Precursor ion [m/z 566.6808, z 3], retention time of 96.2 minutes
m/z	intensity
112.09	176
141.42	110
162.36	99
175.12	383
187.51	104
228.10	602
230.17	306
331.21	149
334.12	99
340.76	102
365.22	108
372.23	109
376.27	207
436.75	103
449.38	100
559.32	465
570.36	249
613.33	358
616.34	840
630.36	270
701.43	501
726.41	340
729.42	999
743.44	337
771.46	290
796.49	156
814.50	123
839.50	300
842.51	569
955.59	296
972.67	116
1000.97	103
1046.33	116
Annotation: {"immonium R-NH3": 112.09, "y1": 175.12, "whole tag": 230.17, "b1": 331.21, "y6²⁺": 372.23, "b3": 559.32, "y10²⁺": 570.36, "y5-NH3": 613.33, "b4": 616.34, "y5": 630.36, "a5": 701.43, "y6-NH3": 726.41, "b5": 729.42, "y6": 743.44, "y7-NH3": 839.50, "b6": 842.51, "b7": 955.59}
Interpretation: [+229.1629]-TIDGILLLIGRER
Estimated probability: 99%
Modified residues: a TMT 6/10/11-plex tag on the N-terminus
Monoisotopic mass: 1697.0402 Da
Bond coverage: 8 of 12
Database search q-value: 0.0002
Precursor neutral mass: 1697.021 Da

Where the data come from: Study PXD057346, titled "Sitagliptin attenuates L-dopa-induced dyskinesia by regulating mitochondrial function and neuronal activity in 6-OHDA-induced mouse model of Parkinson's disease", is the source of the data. Sample species: Mus musculus. The study tests whether sitagliptin, an antidiabetic drug, reduces L-dopa-induced dyskinesia in a mouse model of Parkinson's disease made by unilateral 6-OHDA lesion. Lesioned mice received L-dopa with vehicle or with sitagliptin for 11 days, and striatal proteomes were compared by TMT 11-plex labelling with high-pH fractionation. The sample: run type: fraction series; material: striatum; mixed conditions: vehicle + L-dopa and sitagliptin + L-dopa; fraction: fraction 05. Enzymatic digestion was performed using trypsin. Instrument: Orbitrap Exploris 240, HCD.